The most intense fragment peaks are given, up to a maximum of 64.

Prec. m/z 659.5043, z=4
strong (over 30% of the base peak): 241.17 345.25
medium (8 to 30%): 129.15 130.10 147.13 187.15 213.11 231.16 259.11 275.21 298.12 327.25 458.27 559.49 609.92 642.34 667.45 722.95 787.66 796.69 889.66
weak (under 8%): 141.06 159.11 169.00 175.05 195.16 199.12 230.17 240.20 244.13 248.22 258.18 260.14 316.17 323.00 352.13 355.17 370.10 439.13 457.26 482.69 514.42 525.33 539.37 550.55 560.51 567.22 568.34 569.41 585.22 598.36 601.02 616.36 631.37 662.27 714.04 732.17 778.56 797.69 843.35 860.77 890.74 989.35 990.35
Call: EEEEGGEGEEEDTKES[Phospho]EEEEKK
Match confidence: fair, 75%
Alternatives: EEEEGGEGEEEDT[Phospho]KESEEEEKK [speculative, 25%]
The site of the modification is ambiguous.
Observed mass: 2633.988 Da
Explained peaks (top candidate): y1 (147.13) | y2 (275.21) | y5 (662.27) | b2 (259.11) | b6 (631.37) | y1-18 (129.15) | y8-98 (989.35) | y9-98^2+ (559.49) | y10-98^2+ (609.92) | y11-98^2+ (667.45) | y13-98^2+ (796.69) | y15-98^2+ (889.66) | b2-18 (241.17) | b3-18 (370.10) | a2 (231.16) | y8-98 isotope (990.35)

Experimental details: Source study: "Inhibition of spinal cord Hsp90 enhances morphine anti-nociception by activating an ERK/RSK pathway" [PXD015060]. organism=Mus musculus. Experimental condition: material: spinal cord lysate; extract: SDS-PAGE gel slice, in-gel trypsin digest. The experiment used Orbitrap Fusion Lumos as its mass spectrometer. Expect fragment mass errors of up to 0.5 m/z.